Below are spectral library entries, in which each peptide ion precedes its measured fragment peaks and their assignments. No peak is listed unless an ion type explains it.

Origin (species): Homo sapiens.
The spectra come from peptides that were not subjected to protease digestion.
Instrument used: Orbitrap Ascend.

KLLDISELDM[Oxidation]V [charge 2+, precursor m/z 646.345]
201.124:0.206 [y2-CH4SO+]
265.123:0.323 [y2+]
380.150:0.252 [y3+]
470.298:0.113 [b4+]
493.234:0.114 [y4+]
558.279:0.121 [y5-CH4SO+]
583.382:0.292 [b5+]
709.313:0.114 [y6+]
799.457:0.395 [b7+]
912.542:0.545 [b8+]
1027.564:1.000 [b9+]
Confidence: 0.99